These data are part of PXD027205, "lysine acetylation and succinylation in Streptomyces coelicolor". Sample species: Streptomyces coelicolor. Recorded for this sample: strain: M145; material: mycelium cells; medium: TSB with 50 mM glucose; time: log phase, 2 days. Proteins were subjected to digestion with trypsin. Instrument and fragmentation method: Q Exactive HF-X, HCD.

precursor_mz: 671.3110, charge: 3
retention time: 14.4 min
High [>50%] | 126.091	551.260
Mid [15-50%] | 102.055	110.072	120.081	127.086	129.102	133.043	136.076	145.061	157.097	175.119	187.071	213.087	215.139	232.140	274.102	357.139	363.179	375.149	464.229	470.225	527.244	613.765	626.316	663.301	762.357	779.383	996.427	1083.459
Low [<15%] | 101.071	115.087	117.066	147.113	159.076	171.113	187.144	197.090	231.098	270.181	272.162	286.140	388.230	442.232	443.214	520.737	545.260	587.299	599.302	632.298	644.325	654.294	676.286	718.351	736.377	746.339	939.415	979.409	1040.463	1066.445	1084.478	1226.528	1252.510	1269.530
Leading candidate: SGETLGVVGESGC(cam)GK(carb)STMGR
Match confidence: 90%
Modified residues: carbamidomethylation on C13 and carbamylation on K15 | Formula: C78H134N26O32S2 | Precursor mass error: +0.6 ppm | Explained intensity: 66% | Bond coverage: 15 of 19 | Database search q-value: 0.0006 | Protein match: Oligopeptide ABC transporter ATP-binding protein (SCO5480, O86575) | Position in protein: 75-94
Annotated peaks:
175.12 y1
232.14 y2
363.18 y3
464.23 y4
551.26 y5
779.38 y7
939.42 y8
996.43 y9
1083.46 y10
1269.53 y12
145.06 b2
274.10 b3
375.15 b4
545.26 b6
644.33 b7
762.36 y7-NH3
979.41 y9-NH3
1066.45 y10-NH3
1252.51 y12-NH3
676.29 y13-NH3^2+
357.14 b4-H2O
470.23 b5-H2O
527.24 b6-H2O
626.32 b7-H2O
117.07 a2
129.10 int(GV-CO)
157.10 int(GV)
159.08 int(GE-CO)
171.11 int(LG)
187.07 int(GE)
187.14 int(TL-CO)
213.09 int(ET-H2O)
215.14 int(TL)
231.10 int(ET)
270.18 int(LGV)
272.16 int(TLG)
286.14 int(VGE)
102.06 imm(E)
133.04 imm(C(cam))